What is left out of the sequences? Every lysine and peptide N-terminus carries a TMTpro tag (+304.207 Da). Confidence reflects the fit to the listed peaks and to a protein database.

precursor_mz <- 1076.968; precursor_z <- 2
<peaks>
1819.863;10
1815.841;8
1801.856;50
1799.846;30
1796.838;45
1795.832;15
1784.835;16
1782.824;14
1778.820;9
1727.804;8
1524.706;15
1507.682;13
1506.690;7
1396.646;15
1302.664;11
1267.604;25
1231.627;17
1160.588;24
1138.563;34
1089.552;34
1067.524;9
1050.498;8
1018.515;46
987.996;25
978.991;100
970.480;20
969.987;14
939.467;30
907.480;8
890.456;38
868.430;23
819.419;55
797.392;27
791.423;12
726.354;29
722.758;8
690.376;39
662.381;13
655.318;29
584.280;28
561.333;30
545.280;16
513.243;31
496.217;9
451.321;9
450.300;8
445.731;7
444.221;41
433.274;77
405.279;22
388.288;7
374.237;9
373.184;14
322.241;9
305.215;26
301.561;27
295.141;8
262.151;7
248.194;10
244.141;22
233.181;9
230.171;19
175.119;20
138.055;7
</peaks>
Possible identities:
* QQEEAQAAAAAAS(ph)AES(ph)R | 99%
PTMs: phosphorylation on S13 and phosphorylation on S16; Elemental formula: C74[13C]7H136N24[15N]2O38P2; Matched intensity: 39%; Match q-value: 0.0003; Protein: Sodium channel protein type 2 subunit alpha (Scn2a, B1AWN6); Observed mass: 2151.921 Da
Peak annotations:
- b1, 433.274
- b4, 819.419
- b6, 1018.515
- y4-H3PO4, 444.221
- b3, 690.376
- b5, 890.456
- b7, 1089.552
- b2, 561.333
- whole tag, 305.215
- b8, 1160.588
- y2-H3PO4, 244.141
- a1, 405.279
- y1, 175.119
- b9, 1231.627
- y3-H3PO4, 373.184
- a3, 662.381
- a4, 791.423
- b10, 1302.664

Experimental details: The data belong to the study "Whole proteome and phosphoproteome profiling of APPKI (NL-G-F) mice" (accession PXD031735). Source species: Mus musculus. Conditions of this sample: material: brain. Peptides were generated by digestion with trypsin. Fragmentation by HCD; spectra measured on Q Exactive HF.